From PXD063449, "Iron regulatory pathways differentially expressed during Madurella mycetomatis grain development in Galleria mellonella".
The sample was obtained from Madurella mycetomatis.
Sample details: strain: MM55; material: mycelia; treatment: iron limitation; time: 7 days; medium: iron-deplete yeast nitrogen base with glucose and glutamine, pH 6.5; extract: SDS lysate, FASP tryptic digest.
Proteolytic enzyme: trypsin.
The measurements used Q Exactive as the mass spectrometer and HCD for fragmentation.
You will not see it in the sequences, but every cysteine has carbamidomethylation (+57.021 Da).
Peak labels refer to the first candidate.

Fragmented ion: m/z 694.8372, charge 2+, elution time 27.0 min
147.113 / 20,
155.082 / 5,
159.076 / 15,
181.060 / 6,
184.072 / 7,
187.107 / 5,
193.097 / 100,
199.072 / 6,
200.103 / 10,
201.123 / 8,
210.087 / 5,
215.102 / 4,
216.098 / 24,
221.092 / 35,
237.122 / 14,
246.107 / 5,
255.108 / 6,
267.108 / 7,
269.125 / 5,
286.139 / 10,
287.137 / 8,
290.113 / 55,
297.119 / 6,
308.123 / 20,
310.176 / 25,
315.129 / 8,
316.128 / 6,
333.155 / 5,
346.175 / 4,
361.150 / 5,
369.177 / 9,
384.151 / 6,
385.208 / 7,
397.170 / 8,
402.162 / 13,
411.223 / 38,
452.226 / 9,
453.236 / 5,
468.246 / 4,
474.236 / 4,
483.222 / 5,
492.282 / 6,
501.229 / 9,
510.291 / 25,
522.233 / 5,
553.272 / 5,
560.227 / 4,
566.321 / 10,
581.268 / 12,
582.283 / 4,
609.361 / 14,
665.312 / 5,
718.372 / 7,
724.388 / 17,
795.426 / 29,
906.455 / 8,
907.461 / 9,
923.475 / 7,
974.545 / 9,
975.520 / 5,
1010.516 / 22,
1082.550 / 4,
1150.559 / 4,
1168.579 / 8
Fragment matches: y1 +K (147.11); y2 +Y (310.18); y3 +T (411.22); y4 +V (510.29); y5 +V (609.36); y6 +D (724.39); y7 +A (795.43); y8 +Q (923.48); y9 +S (1010.52); y11 +SA (1168.58); b2 +GY (221.09); b3 +S (308.12); y4-H2O (492.28); y8-NH3 (906.46); y8-H2O^2 (453.24); b3-H2O (290.11); b4-H2O (361.15); a2 (193.10); internal-SA (159.08); internal-DV-CO (187.11); internal-QA (200.10); internal-VT (201.12); internal-DV (215.10); internal-SQ (216.10); internal-SAS (246.11); internal-ASQ-H2O (269.13); internal-ADV (286.14); internal-ASQ (287.14); internal-QAD (315.13); internal-ADVV (385.21); internal-SQAD (402.16)
Assignment: GYSASQADVVTYK (very high)
Formula: C61H93N15O22; Precursor error: -1.5 ppm; Share of listed intensity explained: 72%; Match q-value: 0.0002; Organism: Madurella mycetomatis; Observed mass: 1387.660 Da; Cleavage: one end was not made by the enzyme